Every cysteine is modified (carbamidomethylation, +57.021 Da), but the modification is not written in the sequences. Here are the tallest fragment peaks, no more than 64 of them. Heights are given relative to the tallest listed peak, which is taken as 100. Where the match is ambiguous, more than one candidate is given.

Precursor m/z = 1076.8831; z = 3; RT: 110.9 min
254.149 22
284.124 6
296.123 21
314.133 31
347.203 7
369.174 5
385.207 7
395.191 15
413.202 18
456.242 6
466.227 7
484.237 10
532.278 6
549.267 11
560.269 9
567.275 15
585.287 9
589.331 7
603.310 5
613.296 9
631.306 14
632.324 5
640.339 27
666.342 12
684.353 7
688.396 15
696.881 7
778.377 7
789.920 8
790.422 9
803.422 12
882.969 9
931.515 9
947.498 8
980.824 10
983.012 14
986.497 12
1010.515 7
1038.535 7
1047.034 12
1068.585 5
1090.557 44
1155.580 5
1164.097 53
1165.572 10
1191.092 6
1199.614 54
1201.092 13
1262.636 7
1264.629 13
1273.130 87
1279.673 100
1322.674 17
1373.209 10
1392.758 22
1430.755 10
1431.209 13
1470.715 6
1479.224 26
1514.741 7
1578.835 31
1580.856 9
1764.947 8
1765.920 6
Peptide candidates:
  VTAPDTVFAFSQAESVWLPNHKDVLETAR (99%)
Mods: none
Molecular formula: C146H222N38O45
Calculated monoisotopic mass: 3227.6251 Da
Explained intensity: 85%
Bonds covered: 21 of 28
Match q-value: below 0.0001
Protein: Pyruvate dehydrogenase (E1 subunit beta) (BATR1942_05065, A0ABN3ZBK5)
Residues: 292-320
Species: Bacillus atrophaeus
Measured neutral mass: 3227.627 Da
Residues the ladder does not order: V1-T2, P4-D5, S15-V16, P19-N20, L25-E26, T27-R29
Fragment annotation:
m/z 254.149: b3-H2O
m/z 284.124: int. APD
m/z 296.123: int. PDT-H2O
m/z 314.133: int. PDT
m/z 347.203: y3
m/z 413.202: int. PDTV
m/z 456.242: a5
m/z 466.227: b5-H2O
m/z 484.237: b5
m/z 560.269: int. PDTVF
m/z 567.275: b6-H2O
m/z 585.287: b6
m/z 589.331: y5
m/z 631.306: int. PDTVFA
m/z 640.339: y11++
m/z 666.342: b7-H2O
m/z 684.353: b7
m/z 688.396: y6
m/z 696.881: y12++
m/z 789.920: y13++
m/z 790.422: y13++ M+1
m/z 803.422: y7
m/z 882.969: y15++
m/z 931.515: y8
m/z 947.498: y16++
m/z 983.012: y17++
m/z 986.497: y26+++
m/z 1038.535: y18-NH3++
m/z 1047.034: y18++
m/z 1068.585: y9
m/z 1090.557: y19++
m/z 1155.580: y20-NH3++
m/z 1164.097: y20++
m/z 1191.092: y21-NH3++
m/z 1199.614: y21++
m/z 1262.636: y11-NH3
m/z 1264.629: b12
m/z 1273.130: y22++
m/z 1279.673: y11
m/z 1322.674: y23++
m/z 1373.209: y24++
m/z 1392.758: y12
m/z 1470.715: y26-NH3++
m/z 1479.224: y26++
m/z 1514.741: y27++
m/z 1578.835: y13
m/z 1764.947: y15

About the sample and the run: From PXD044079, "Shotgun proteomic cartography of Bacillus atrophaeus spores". This one is from Bacillus atrophaeus ATCC 9372. Experimental condition: strain: ATCC 9372; material: spores; extract: SDS-PAGE single band, trypsin digest. The enzyme used for digestion was trypsin. Source instrument: Q Exactive HF.